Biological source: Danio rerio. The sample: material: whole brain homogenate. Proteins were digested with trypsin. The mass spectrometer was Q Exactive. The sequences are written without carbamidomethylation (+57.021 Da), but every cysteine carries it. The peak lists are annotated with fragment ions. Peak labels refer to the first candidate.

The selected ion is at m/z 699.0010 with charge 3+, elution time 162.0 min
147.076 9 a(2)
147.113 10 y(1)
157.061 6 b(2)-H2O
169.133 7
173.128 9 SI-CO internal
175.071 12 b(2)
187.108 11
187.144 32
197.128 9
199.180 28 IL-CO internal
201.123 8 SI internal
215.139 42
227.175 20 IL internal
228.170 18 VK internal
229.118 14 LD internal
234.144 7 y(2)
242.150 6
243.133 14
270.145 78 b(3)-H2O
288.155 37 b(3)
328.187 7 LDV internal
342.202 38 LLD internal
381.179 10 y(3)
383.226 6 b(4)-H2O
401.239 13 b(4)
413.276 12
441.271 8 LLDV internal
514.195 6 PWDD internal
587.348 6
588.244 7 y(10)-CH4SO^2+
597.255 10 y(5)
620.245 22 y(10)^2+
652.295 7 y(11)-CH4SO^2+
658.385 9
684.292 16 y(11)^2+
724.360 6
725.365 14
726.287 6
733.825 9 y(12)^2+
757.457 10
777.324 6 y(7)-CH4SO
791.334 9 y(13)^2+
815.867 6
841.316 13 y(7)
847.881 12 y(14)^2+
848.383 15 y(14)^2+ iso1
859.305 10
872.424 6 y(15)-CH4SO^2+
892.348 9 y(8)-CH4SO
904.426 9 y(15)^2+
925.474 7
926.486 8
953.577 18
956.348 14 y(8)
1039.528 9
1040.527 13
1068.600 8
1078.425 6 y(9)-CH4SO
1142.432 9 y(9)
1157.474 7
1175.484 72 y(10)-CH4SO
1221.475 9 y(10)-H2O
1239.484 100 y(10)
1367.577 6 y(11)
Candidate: SSILLDVKPWDDETDM[+15.9949]SK (confident, 99%)
Modifications: oxidation on M16
Elemental formula: C90H143N21O34S
Monoisotopic mass: 2093.9827 Da
Bond coverage: 14 of 17
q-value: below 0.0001
Measured neutral mass: 2093.981 Da
Residues the ladder does not order: D12-E13, T14-D15